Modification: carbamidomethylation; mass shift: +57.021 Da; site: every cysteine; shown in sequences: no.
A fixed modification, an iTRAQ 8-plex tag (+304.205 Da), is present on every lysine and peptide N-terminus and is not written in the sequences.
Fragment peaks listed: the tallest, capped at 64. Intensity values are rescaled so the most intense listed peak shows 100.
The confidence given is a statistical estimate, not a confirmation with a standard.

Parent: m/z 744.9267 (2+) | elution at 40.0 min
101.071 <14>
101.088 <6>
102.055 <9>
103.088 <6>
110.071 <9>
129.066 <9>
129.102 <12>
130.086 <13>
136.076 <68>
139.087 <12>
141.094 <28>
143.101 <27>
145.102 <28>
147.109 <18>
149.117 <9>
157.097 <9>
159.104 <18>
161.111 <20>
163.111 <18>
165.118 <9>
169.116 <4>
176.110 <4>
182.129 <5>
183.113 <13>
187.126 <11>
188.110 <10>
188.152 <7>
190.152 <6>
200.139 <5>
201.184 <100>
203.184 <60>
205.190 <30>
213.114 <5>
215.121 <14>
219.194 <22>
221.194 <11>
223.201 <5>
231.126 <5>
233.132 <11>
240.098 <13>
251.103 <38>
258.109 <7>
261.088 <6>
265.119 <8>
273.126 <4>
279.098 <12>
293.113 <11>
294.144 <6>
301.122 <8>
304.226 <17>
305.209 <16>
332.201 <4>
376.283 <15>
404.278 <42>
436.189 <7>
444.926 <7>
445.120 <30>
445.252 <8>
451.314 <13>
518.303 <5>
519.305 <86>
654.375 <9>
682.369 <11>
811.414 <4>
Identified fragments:
  451.314 y1 +K
  404.278 b1 +V
  519.305 b2 +D
  682.369 b3 +Y
  811.414 b4 +E
  376.283 a1
  654.375 a3
  101.071 Imm-Q
  102.055 Imm-E
  136.076 Imm-Y
  305.209 tag ion
Proposed peptides:
- VDYEQVK: 99%
Chemical formula: C53[13C]14H109N15[15N]2O20 | Calculated mass: 1487.8445 Da | Error: -3.8 ppm | Bonds covered: 5 of 6 | Protein match: non-specific serine/threonine protein kinase (Mapkapk2, Q80ZF4) | Location: 351-357 | Precursor neutral mass: 1487.839 Da | Order taken from the database: Q5-V6

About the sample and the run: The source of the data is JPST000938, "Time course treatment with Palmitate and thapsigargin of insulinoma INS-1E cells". The origin of the sample is Rattus rattus. The sample: material: INS-1E insulinoma cells; strain: INS-1E. The digesting enzyme was trypsin. Instrument: LTQ Orbitrap Velos, HCD.